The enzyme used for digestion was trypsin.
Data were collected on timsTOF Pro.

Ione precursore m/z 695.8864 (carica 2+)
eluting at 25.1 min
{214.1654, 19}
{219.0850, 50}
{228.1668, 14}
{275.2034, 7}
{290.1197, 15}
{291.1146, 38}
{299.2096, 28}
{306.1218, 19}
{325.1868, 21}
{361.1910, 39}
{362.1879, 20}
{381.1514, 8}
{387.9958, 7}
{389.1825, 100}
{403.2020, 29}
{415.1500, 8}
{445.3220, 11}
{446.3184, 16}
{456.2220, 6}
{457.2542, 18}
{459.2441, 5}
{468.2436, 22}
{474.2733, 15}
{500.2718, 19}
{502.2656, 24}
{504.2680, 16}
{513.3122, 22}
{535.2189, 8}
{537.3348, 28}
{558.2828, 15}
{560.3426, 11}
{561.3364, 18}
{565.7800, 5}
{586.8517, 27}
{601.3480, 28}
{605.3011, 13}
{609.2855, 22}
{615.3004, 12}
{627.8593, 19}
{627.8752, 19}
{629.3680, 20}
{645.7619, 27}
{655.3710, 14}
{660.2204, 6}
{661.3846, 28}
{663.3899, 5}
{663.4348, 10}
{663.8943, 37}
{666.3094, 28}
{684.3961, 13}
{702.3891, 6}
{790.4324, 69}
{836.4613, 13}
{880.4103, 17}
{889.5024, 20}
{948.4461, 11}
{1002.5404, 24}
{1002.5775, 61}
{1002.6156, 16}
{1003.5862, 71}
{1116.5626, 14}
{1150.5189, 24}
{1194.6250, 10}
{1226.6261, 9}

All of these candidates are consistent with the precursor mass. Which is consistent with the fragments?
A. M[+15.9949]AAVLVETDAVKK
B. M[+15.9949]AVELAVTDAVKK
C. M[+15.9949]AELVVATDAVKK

The answer is A.

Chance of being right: 99%
Labelled peaks: y2 = 275.20; y4 = 445.32; y5 = 560.34; y6 = 661.38; y7 = 790.43; y8 = 889.50; y9 = 1002.58; y11++ = 586.85; b3 = 290.12; b4 = 389.18; b5 = 502.27; b6 = 601.35; b11 = 1116.56; b4-CH4SO = 325.19; b12-H2O = 1226.63; a4 = 361.19; a5 = 474.27; AVK internal = 299.21; y9 13C = 1003.59